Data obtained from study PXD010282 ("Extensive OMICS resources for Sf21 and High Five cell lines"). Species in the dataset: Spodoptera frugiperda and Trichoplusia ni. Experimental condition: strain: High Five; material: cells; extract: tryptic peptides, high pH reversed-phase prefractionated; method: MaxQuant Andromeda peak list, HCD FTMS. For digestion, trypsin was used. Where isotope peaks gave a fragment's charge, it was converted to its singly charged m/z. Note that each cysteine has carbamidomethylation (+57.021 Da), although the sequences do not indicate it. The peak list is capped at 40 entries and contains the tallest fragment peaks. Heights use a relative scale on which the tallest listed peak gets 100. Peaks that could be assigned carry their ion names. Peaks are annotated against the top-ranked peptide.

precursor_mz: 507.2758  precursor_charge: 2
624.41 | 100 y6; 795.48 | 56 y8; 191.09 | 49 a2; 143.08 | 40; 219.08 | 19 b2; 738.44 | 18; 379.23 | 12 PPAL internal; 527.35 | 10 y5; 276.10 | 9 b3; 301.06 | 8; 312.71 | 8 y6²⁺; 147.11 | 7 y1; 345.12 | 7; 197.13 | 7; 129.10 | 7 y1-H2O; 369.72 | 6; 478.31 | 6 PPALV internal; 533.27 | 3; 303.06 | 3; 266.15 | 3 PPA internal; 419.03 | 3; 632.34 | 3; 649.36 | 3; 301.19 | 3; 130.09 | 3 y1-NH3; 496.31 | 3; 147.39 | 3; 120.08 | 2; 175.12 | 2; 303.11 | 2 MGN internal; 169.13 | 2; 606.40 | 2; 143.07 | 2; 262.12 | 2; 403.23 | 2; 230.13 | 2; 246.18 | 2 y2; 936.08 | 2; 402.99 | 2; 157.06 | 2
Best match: SMGNPPALVK
Estimated confidence: high, 99%
Other candidates: none close
Modified residues: none | Bond coverage: 6 of 9